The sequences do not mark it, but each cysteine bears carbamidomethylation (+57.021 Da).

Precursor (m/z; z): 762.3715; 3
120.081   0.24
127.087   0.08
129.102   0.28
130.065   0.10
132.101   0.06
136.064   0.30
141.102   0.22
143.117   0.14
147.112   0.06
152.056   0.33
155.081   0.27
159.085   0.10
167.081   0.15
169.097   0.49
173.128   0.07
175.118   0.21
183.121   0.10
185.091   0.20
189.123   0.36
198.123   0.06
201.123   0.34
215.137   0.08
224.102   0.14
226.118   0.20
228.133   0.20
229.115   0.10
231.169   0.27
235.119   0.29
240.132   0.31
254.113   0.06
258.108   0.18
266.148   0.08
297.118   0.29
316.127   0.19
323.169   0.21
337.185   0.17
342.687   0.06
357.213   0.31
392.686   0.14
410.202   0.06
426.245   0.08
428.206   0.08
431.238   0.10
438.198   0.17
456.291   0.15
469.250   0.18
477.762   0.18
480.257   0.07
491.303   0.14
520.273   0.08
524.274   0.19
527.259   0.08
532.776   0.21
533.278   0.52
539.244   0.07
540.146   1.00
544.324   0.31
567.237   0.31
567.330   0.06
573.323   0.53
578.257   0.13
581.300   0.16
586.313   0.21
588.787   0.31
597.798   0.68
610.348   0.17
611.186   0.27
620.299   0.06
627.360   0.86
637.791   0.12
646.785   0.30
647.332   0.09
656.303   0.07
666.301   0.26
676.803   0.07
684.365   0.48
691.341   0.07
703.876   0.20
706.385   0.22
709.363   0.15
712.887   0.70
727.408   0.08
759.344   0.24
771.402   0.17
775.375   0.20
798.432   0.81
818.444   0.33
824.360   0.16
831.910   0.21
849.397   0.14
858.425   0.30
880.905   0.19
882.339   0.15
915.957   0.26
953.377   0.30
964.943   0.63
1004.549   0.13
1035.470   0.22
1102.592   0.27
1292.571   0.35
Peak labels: 189.123 = y2; 357.213 = y4; 1004.549 = y11; 882.339 = b7; 953.377 = b8; 676.803 = b12++; 824.360 = b15++; 880.905 = b16++; 964.943 = b18++; 198.123 = b2-H3PO4; 527.259 = b5-H3PO4; 656.303 = b6-H3PO4; 392.686 = b7-H3PO4++; 428.206 = b8-H3PO4++; 775.375 = b15-H3PO4++; 831.910 = b16-H3PO4++; 915.957 = b18-H3PO4++
Best match: KS[Phospho]PTMEQAVQTASAHLPAPAAV (fairly confident); or KSPT[Phospho]MEQAVQTASAHLPAPAAV (doubtful)
The fragments leave the site open.
Mods: phosphorylation on S2; Formula: C95H158N27O34PS; Calculated mass: 2284.0923 Da; Explained intensity: 15%; Cleavages seen: 8 of 21; Protein: Protein LSM14 homolog A (LSM14A, Q8ND56); Taxon: Homo sapiens; Specificity: one end was not made by the enzyme; Order not shown by the fragments: K1-Q7, V9-T11, S13-H15, P17-A18, P19-A20, A21-V22

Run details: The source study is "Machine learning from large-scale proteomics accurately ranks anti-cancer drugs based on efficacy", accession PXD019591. The biological source of the sample is Homo sapiens. Conditions of this sample: material: cancer cell line. The protein sample was treated with trypsin for digestion. Instrument = Q Exactive Plus.